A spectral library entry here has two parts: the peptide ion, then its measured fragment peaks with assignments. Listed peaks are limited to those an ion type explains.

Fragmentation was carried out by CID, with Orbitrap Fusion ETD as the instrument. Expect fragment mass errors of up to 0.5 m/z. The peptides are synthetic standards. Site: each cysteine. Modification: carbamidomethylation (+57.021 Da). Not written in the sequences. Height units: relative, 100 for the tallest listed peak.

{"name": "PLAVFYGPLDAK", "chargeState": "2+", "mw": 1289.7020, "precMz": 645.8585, "peak_mz": [910.47, 763.39, 600.35, 1080.61, 496.34, 691.44, 1009.53, 528.31, 282.11, 381.24, 1073.54, 911.51, 353.21, 211.08, 1081.62, 543.31, 601.31, 764.37, 1010.50, 748.44, 692.50, 218.14, 582.35, 1074.58], "ab": [100, 58, 58, 53, 33, 33, 31, 29, 27, 24, 23, 23, 19, 16, 16, 15, 14, 12, 10, 8, 8, 7, 7, 7], "annotation": ["y_8", "y_7", "y_6", "y_10", "y_9-H2O 2+", "b_6", "y_9", "b_5", "b_3", "b_4", "b_10", "y_8 iso1", "a_4", "b_2", "y_10 iso1", "y_5", "y_6 iso1", "y_7 iso1", "y_9 iso1", "b_7", "b_6 iso1", "y_2", "y_6-H2O", "b_10 iso1"]}
Chance of being right: 99%

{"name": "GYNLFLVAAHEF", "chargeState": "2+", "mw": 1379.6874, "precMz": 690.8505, "peak_mz": [673.31, 681.65, 574.28, 878.50, 662.48, 807.46, 786.32, 949.42, 1086.52, 432.18, 503.24, 933.43, 879.52, 790.37, 674.36, 708.38, 578.34, 655.33, 577.22, 575.26, 1215.58, 277.06, 861.45, 448.20], "ab": [100, 84, 78, 70, 61, 56, 51, 46, 45, 40, 37, 34, 27, 25, 24, 20, 19, 19, 19, 17, 16, 15, 13, 13], "annotation": ["y_6", "p-H2O 2+", "y_5", "b_8", "y_11 2+", "b_7", "y_7", "b_9", "b_10", "y_3", "y_4", "y_8", "b_8 iso1", "b_7-NH3", "y_6 iso1", "b_6", "b_5-NH3", "y_6-H2O", "b_5-H2O", "y_5 iso1", "b_11", "y_2-H2O", "b_8-NH3", "b_4"]}
Chance of being right: 99%

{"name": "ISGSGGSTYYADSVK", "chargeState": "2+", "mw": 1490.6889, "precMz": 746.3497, "peak_mz": [737.19, 682.37, 1147.53, 689.98, 946.45, 646.22, 1090.45, 845.44, 1033.53, 1291.57, 637.39, 519.26, 1234.51, 448.26, 333.22, 810.43, 1148.53, 1159.53, 574.38, 1378.57, 528.23, 1091.46, 345.14, 520.30], "ab": [100, 51, 51, 40, 33, 30, 29, 27, 23, 22, 20, 15, 12, 12, 10, 10, 10, 9, 8, 8, 7, 7, 7, 7], "annotation": ["p-H2O 2+", "y_6", "y_11", "y_14 2+", "y_8", "y_13 2+", "y_10", "y_7", "y_9", "y_13", "y_13-H2O 2+", "y_5", "y_12", "y_4", "y_3", "b_9", "y_11 iso1", "b_12", "y_11 2+", "y_14", "b_7-H2O", "y_10 iso1", "b_4", "y_5 iso1"]}
Chance of being right: 99%